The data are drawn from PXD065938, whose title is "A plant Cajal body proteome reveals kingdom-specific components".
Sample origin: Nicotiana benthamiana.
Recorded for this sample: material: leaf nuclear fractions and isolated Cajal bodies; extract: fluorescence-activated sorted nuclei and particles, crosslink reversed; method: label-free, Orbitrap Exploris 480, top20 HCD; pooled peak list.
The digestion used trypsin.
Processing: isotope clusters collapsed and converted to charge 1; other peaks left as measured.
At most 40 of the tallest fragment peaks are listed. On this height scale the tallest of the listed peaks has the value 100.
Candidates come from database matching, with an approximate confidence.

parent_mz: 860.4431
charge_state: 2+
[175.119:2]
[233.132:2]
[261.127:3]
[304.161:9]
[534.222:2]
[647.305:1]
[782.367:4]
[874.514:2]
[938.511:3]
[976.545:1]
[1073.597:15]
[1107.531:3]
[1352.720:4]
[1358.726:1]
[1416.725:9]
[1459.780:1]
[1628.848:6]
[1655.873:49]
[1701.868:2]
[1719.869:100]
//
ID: M(ox)RPLVPIDYSIDER, very likely, 90%
Modified residues: oxidation on M1; Molecular formula: C75H122N20O24S; Theoretical neutral mass: 1718.8662 Da; Error: +3.2 ppm; Matched intensity: 62%; Bonds covered: 4 of 13; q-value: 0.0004; Precursor neutral mass: 1718.872 Da
Peaks accounted for:
  175.119 y1
  304.161 y2
  782.367 y6
  874.514 b8-64
  938.511 b8
  1107.531 y9
  1352.720 b12-64
  1416.725 b12
  1719.869 parent